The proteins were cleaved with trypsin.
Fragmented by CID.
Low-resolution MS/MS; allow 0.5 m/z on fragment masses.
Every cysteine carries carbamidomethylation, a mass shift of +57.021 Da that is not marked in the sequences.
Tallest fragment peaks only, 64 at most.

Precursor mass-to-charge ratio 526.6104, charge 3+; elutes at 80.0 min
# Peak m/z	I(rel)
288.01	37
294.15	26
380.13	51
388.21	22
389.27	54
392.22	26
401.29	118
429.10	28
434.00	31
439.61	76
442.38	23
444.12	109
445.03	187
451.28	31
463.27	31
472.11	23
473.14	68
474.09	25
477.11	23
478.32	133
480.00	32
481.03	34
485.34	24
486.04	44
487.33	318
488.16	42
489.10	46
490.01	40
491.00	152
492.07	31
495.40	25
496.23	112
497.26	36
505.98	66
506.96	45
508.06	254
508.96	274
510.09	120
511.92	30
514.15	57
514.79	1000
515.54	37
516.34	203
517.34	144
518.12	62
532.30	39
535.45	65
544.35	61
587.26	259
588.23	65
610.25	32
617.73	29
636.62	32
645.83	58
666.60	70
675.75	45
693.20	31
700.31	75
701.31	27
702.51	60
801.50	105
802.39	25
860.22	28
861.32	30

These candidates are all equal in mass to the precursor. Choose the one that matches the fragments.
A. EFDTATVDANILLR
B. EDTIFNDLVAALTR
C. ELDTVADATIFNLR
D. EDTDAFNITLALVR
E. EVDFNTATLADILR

Answer: E, EVDFNTATLADILR.

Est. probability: 99%
Explained peaks: {"y9²⁺": 487.33, "y5": 587.26, "y4": 516.34, "b4": 491.00, "y9-H2O²⁺": 478.32, "y3": 401.29, "b9²⁺": 496.23, "y7": 801.50, "y6": 700.31, "b4 13C": 492.07, "y6 13C": 701.31, "y7 13C": 802.39}